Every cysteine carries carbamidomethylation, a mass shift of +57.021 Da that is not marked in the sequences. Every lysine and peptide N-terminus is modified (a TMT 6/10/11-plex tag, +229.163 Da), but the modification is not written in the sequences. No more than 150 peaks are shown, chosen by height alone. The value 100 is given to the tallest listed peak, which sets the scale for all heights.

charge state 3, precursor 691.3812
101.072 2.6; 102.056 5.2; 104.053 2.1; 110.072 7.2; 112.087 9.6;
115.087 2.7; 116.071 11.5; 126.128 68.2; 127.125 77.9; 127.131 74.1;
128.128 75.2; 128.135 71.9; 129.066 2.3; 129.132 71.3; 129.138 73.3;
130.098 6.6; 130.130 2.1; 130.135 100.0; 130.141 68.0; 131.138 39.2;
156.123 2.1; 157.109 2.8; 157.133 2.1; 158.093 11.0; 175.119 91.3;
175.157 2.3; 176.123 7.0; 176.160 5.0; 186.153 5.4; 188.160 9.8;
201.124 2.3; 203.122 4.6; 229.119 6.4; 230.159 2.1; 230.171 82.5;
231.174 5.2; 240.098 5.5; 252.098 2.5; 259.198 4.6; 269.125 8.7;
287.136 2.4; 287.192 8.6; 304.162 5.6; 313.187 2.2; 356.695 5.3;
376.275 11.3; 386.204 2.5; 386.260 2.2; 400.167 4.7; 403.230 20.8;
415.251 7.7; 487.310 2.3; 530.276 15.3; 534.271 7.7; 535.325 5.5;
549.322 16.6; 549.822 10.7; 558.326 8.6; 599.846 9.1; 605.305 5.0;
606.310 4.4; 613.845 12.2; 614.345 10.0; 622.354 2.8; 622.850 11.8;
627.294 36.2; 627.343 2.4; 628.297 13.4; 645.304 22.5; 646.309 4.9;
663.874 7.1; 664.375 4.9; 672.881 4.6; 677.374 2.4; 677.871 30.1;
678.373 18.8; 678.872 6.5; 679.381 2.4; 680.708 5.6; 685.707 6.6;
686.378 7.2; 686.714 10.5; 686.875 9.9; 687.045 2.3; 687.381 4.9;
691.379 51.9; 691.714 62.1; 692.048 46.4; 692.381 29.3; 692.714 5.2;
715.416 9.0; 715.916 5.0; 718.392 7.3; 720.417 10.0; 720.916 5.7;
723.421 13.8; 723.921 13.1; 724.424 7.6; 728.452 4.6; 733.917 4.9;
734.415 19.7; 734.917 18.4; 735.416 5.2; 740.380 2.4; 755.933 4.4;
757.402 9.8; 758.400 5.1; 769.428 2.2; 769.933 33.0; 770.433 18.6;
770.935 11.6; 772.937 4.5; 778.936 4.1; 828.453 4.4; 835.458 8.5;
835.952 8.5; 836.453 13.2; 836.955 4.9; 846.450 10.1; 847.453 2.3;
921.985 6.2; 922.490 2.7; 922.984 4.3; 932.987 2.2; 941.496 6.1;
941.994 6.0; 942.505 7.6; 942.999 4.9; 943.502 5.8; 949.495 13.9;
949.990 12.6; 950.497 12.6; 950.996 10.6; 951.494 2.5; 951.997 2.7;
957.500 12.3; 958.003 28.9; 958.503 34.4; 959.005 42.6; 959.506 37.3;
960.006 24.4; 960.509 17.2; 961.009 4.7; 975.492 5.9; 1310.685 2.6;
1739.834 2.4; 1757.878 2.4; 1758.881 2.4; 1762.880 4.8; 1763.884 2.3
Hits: no confident match

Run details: The sample is from Mus musculus. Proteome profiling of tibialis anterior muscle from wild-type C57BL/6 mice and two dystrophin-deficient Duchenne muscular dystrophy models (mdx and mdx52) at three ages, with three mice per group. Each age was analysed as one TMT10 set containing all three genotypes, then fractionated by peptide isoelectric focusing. The sample: strain: C57BL/6 background; material: tibialis anterior muscle; health: mixed: healthy and Duchenne muscular dystrophy models; time: 80 weeks of age; multiplexed genotypes: wild type, mdx, mdx52 (3 mice each); fraction: IEF fraction 36. Protease used: trypsin. The measurements used Q Exactive as the mass spectrometer and HCD for fragmentation.